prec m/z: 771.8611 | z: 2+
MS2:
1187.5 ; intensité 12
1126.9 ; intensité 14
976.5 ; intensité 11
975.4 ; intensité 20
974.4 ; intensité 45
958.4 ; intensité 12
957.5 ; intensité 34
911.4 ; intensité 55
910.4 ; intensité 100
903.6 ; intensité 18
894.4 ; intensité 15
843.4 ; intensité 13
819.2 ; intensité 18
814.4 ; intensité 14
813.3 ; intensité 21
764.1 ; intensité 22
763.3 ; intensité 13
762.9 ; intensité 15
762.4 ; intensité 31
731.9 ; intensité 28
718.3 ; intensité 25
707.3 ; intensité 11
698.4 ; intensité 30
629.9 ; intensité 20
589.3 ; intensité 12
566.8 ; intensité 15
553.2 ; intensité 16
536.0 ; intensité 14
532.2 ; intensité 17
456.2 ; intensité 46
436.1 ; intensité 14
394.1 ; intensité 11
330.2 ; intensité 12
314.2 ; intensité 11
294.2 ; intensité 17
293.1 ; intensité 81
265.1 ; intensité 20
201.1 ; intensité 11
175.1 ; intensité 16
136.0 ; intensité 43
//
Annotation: y1 +R = 175.1; y4 +LM[Oxidation]P = 532.2; y6 +TE = 762.4; y8 +PD = 974.4; b2 +YE = 293.1; b3 +Y = 456.2; a2 = 265.1; prec-H2O²⁺ = 762.9; y8 isotope = 975.4
Assignment: YEYLPDTELM[Oxidation]PR
Conf.: 0.99
Modified residues: oxidation on M10
Precursor mass error: +0.3 ppm
Share of listed intensity explained: 31%
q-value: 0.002
Organism: Trichodesmium erythraeum

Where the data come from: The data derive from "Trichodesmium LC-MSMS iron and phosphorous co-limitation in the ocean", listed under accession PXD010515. Sample origin: Trichodesmium erythraeum IMS101. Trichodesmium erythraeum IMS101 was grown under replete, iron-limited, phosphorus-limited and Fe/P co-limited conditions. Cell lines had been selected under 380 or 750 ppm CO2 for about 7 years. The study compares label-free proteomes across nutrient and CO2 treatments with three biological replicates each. Peptides were generated by digestion with trypsin. Run on Orbitrap Fusion. Fragments were measured at unit resolution, so match them within 0.5 m/z.